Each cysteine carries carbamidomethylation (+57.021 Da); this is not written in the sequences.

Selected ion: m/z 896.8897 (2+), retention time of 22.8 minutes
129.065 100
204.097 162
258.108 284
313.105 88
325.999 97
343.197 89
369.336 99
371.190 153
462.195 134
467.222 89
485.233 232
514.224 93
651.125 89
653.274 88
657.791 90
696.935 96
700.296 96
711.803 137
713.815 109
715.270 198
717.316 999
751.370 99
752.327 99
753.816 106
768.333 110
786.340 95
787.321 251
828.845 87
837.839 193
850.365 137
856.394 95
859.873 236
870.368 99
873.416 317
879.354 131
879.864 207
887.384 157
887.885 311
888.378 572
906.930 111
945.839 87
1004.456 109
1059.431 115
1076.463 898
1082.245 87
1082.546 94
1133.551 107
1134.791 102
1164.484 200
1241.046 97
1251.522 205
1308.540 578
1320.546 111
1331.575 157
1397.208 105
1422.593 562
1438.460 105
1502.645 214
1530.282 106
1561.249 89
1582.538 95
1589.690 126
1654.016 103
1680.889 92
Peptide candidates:
#1 GAELNGSCMRPGTGNSQG (0.99)
PTMs: only the fixed ones; Molecular formula: C68H113N25O28S2; Calculated monoisotopic mass: 1791.7628 Da; Explained intensity: 67%; Bond coverage: 12 of 17; Residues whose order the peaks leave open: G1-A2, P11-T13, G14-N15, Q17-G18
Peak annotations: y2 +QG (204.097); y5 +GNS (462.195); y8 +PGT (717.316); y9 +R (873.416); y10 +M (1004.456); y11 +C (1164.484); y12 +S (1251.522); y13 +G (1308.540); y14 +N (1422.593); y14(2+) (711.803); y15(2+) +L (768.333); b2 +GA (129.065); b3 +E (258.108); b4 +L (371.190); b5 +N (485.233); b10 (1076.463); b13 +PGT (1331.575); b15 +GN (1502.645); b16 +S (1589.690); y8-NH3 (700.296); y9-NH3 (856.394); y17-NH3(2+) (859.873); b5-H2O (467.222); b10-NH3 (1059.431); b13-NH3(2+) (657.791); b16-H2O(2+) (786.340); b17-H2O(2+) (850.365); a4 (343.197); p-H2O(2+) (887.885); p-NH3(2+) (888.378); int. PGTGNS (514.224)

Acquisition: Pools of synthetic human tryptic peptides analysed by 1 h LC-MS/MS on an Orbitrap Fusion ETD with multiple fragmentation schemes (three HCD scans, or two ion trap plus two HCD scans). Conditions of this sample: run type: standard. Precursors were fragmented using HCD. Material: synthetic peptides.